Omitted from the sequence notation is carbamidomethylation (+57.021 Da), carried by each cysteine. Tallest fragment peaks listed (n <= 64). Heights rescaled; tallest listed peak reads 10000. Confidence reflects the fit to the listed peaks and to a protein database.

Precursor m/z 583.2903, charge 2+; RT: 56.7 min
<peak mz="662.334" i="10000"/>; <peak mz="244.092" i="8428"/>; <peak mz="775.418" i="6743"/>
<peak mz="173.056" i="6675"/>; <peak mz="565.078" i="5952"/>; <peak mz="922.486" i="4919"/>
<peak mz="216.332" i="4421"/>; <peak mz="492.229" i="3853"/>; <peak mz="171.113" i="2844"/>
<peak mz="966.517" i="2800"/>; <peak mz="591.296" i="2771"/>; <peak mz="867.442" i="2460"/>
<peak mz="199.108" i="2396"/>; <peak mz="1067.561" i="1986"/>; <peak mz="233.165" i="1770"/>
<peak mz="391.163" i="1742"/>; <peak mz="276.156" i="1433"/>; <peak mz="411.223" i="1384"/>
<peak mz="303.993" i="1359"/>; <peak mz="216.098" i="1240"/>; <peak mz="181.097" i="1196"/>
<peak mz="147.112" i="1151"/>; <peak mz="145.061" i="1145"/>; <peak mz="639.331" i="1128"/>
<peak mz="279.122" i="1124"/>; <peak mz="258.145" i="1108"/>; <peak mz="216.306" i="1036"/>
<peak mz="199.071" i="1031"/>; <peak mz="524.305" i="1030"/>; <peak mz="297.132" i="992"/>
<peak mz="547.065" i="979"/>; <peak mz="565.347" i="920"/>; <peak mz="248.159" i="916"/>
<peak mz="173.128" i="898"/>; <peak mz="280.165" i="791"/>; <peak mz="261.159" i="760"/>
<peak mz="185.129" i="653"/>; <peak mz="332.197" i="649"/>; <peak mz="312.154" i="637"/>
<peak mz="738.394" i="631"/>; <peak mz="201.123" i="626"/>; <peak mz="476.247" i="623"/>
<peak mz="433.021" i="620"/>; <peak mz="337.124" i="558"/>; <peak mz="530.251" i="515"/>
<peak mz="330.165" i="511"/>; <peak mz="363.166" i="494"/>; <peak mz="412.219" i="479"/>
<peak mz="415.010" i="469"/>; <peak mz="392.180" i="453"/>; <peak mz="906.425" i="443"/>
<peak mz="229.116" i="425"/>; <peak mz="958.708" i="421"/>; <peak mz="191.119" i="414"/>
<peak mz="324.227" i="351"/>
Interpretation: DGAFLAVTDEK - 99%
Mods: none; Chemical formula: C51H80N12O19; Calculated mass: 1164.5663 Da; Error: -0.2 ppm; Share of listed intensity explained: 59%; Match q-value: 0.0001; Protein: WD repeat domain 1 (wdr1, Q7ZVQ3); Protein positions: 500-510
Assignments:
  145.061 a2
  147.112 y1
  171.113 int. AV
  173.056 b2
  173.128 int. VT-CO
  185.129 int. LA
  201.123 int. VT
  216.098 a3
  233.165 int. FL-CO
  244.092 b3
  258.145 y2-H2O
  261.159 int. FL
  276.156 y2
  332.197 int. AFL
  363.166 a4
  391.163 b4
  492.229 y4
  591.296 y5
  662.334 y6
  775.418 y7
  922.486 y8

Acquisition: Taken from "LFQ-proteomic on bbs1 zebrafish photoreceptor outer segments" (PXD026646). Organism: Danio rerio. Recorded for this sample: material: photoreceptor outer segments (retina); genotype: bbs1 knockout; time: adult, 5 months; extract: sucrose gradient enriched outer segments. Proteins were digested with trypsin. Fragmentation by HCD; spectra measured on Q Exactive HF.